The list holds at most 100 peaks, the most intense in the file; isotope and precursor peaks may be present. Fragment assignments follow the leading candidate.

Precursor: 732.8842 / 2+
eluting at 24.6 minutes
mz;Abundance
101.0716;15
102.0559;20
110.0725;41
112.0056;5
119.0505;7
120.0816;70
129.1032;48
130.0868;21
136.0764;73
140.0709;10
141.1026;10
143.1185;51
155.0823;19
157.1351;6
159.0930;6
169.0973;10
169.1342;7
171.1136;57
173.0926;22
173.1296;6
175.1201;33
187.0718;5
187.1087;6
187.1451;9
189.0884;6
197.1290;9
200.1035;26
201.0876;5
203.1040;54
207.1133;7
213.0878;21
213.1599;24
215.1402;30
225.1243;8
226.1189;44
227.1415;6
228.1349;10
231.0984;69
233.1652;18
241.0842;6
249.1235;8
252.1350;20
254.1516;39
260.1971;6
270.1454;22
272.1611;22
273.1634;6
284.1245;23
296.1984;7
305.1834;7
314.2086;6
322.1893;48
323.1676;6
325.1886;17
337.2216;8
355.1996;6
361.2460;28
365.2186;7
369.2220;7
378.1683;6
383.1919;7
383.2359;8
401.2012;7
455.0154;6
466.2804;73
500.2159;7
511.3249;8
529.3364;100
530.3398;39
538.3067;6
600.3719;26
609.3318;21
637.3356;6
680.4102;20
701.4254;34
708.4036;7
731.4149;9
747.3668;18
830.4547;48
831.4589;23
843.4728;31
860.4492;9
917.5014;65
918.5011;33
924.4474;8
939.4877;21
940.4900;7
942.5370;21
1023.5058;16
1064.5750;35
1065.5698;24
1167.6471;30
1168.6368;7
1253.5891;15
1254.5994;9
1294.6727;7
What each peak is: no assignments
Proposed sequence: unidentified
Precursor neutral mass: 1463.754 Da

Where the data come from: Sample from Homo sapiens. Sample details: strain: HEK293T; material: mitochondrial lysate pull-down; treatment: bait: TRAP1 E115A/R402A (low ATPase). Digest: trypsin. MS instrument: Q Exactive | fragmentation: HCD.